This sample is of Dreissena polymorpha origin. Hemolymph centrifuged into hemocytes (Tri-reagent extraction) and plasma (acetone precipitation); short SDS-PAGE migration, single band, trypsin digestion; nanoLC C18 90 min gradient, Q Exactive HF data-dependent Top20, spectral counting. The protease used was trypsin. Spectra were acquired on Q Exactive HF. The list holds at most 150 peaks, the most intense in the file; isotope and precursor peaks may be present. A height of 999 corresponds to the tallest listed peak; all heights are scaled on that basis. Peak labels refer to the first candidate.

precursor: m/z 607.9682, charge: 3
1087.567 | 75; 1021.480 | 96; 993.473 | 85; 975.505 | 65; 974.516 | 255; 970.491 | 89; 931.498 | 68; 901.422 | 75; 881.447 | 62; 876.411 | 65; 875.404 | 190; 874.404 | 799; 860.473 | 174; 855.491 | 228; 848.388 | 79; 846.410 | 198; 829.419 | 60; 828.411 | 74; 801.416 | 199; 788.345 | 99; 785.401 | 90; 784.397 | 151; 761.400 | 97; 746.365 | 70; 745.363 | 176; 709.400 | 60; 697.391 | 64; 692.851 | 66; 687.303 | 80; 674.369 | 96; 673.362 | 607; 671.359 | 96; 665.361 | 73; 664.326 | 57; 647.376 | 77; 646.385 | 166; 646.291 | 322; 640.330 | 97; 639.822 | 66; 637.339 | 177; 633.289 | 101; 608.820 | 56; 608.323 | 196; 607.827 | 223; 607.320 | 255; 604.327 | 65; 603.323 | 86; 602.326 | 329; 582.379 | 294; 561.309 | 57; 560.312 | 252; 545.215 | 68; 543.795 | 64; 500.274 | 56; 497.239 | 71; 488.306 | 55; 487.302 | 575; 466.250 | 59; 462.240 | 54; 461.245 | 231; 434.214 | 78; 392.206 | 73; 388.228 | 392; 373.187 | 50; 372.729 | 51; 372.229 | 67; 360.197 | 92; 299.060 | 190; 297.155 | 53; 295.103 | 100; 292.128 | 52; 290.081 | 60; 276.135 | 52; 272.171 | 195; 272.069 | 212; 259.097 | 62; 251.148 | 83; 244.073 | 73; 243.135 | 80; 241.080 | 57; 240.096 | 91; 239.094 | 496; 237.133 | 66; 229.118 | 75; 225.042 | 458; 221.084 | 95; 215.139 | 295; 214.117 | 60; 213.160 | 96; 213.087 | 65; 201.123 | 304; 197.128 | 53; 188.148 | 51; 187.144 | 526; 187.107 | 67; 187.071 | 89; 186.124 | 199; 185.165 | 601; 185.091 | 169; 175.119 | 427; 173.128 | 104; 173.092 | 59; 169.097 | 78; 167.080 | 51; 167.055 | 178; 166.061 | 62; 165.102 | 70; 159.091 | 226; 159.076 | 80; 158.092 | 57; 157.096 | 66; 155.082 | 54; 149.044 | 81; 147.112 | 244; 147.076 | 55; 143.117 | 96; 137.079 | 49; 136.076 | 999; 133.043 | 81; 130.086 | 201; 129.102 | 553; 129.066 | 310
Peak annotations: 175.12 y_1 +R, 388.23 y_4 +GGV, 487.30 y_5 +V, 602.33 y_6 +D, 673.36 y_7 +A, 801.42 y_8 +Q, 434.21 b_3 +YNR, 646.29 b_5 +PD, 745.36 b_6 +V, 373.19 b_6++, 874.40 b_7 +E, 1021.48 b_8 +F, 158.09 y_1-NH3, 784.40 y_8-NH3, 392.21 y_8-H2O++, 846.41 a_7, 993.47 a_8, 214.12 internal-VGG, 136.08 imm Y, 137.08 imm Y 13C, 488.31 y_5 13C, 674.37 y_7 13C, 746.37 b_6 13C, 785.40 y_8-NH3 13C, 875.40 b_7 13C, 876.41 b_7 13C2
Candidate peptides: {"YNRPDVEFQADVGGVR": "99%"}
Modifications: none
Elemental formula: C79H120N24O26
Precursor error: +1.2 ppm
Share of listed intensity explained: 33%
Bonds covered: 10 of 15
Taxon: Dreissena polymorpha
Neutral mass: 1820.883 Da
Order not shown by the fragments: Y1-R3, P4-D5, G13-V15